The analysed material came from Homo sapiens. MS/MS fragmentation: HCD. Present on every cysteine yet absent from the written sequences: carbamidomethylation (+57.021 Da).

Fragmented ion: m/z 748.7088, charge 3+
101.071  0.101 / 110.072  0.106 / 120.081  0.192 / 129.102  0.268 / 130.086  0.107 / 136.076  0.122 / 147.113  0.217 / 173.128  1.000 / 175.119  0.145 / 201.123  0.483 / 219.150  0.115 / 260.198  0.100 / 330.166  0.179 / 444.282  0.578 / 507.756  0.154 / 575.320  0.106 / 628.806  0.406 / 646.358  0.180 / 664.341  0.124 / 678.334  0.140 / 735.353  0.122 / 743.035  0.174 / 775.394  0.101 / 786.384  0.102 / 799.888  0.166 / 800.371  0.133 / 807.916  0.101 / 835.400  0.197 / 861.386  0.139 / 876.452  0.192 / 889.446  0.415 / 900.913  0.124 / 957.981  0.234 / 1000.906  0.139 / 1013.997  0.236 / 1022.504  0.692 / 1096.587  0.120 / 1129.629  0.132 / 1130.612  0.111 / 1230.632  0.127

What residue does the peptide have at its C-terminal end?
Lysine, i.e. K.

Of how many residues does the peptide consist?
19 residues in total.

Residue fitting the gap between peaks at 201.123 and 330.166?
Peak-to-peak difference 129.043; matches glutamate (E), residue mass 129.043.

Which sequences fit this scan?
TVEYHRLDQNVNEAMPSLK
Probability correct: 99%

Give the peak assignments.
y1 at 147.11, y2 at 260.20, y4 at 444.28, y5 at 575.32, y6 at 646.36, y7 at 775.39, y8 at 889.45, y11 at 1230.63, y14^2 at 807.92, y15^2 at 876.45, y16^2 at 957.98, y17^2 at 1022.50, b2 at 201.12, b3 at 330.17, b6 at 786.38, b8^2 at 507.76, b10^2 at 628.81, b11^2 at 678.33, b12^2 at 735.35, b13^2 at 799.89, b14^2 at 835.40, b15^2 at 900.91, y1-H2O at 129.10, y1-NH3 at 130.09, y17-NH3^2 at 1014.00, a2 at 173.13, precursor-NH3^3 at 743.04, imm(Q) at 101.07, imm(H) at 110.07, imm(Y) at 136.08

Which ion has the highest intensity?
m/z 173.128 is identified as a2, representing the first 2 residues (TV), charge 1+, minus CO.